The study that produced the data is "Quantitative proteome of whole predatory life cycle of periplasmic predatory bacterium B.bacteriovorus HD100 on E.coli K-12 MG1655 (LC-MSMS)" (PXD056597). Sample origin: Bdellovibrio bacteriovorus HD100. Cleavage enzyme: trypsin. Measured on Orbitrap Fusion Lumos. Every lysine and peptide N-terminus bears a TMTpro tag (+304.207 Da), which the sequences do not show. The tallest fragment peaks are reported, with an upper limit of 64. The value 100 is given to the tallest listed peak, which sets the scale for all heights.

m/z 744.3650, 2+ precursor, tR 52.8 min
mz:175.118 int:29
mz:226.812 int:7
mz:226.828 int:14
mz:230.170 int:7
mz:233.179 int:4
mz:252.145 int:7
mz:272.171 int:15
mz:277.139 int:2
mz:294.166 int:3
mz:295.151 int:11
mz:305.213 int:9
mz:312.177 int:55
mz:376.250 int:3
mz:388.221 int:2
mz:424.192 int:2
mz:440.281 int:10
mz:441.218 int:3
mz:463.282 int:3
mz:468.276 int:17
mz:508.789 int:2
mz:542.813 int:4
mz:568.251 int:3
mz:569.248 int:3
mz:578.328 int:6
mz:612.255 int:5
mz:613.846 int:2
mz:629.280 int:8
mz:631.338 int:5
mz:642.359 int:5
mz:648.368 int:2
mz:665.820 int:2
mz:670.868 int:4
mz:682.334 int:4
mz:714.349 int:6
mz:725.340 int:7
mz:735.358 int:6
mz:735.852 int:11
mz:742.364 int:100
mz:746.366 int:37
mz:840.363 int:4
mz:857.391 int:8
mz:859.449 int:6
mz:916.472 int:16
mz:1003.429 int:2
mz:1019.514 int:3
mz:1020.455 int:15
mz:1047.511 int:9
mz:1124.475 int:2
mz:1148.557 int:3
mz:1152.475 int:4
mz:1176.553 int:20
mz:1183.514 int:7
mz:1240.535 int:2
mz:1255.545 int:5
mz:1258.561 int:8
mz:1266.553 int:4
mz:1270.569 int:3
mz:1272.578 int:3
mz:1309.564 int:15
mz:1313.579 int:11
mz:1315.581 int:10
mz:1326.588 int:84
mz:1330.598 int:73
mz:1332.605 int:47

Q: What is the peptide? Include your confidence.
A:
- YYDLGMEHR	confident

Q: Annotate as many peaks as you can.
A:
742.364 y6
312.177 y2
746.366 b3
175.118 y1
1176.553 b7
468.276 b1
916.472 b5
1020.455 y8
735.852 prec-NH3++
295.151 y2-NH3
440.281 a1
305.213 cleaved tag
1047.511 b6
629.280 y5
857.391 y7
725.340 y6-NH3
859.449 b4
735.358 prec-H2O++
612.255 y5-NH3
631.338 b2
840.363 y7-NH3
294.166 y2-H2O
1148.557 a7
441.218 y3
1019.514 a6
424.192 y3-NH3
1003.429 y8-NH3

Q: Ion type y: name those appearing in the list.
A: y1, y2, y3, y5, y6, y7 and y8.